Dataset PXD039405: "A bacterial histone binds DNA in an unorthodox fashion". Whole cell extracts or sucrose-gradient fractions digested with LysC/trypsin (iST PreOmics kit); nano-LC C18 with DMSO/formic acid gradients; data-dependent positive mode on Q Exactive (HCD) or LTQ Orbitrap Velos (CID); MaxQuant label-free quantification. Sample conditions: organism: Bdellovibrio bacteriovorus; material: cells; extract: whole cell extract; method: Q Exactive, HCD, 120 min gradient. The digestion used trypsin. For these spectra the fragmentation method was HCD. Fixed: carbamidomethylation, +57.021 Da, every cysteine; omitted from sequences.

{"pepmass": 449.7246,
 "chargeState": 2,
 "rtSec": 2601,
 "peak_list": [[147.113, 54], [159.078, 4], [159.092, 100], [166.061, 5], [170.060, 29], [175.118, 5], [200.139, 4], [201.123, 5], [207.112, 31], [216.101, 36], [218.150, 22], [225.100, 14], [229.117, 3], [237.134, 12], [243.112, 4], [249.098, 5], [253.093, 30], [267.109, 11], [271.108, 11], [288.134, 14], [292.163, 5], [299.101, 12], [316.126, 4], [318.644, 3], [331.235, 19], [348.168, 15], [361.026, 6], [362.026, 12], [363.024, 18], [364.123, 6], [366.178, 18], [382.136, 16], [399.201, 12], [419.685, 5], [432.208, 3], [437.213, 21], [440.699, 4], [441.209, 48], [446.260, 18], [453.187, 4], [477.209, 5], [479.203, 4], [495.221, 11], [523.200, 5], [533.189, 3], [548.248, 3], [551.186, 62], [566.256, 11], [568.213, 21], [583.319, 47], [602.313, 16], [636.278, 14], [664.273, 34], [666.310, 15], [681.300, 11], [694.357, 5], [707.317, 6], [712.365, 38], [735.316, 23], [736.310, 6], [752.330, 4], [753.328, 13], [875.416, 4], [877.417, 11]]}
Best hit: WEHDLAK (confidence 0.99)
Mods: none | Theoretical neutral mass: 897.4345 Da | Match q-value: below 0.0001 | Source protein: Uncharacterized protein (B9G79_12545, A0A1Z3NA33)
Fragment ions:
  147.113 y1
  218.150 y2
  331.235 y3
  446.260 y4
  583.319 y5
  292.163 y5++
  712.365 y6
  316.126 b2
  453.187 b3
  568.213 b4
  681.300 b5
  752.330 b6
  200.139 y2-H2O
  201.123 y2-NH3
  694.357 y6-H2O
  348.168 y6-NH3++
  288.134 a2
  441.209 parent-NH3++
  225.100 internal HD-CO
  229.117 internal DL
  249.098 internal EH-H2O
  253.093 internal HD
  267.109 internal EH
  364.123 internal EHD-H2O
  366.178 internal HDL
  382.136 internal EHD
  437.213 internal HDLA
  495.221 internal EHDL
  159.092 imm W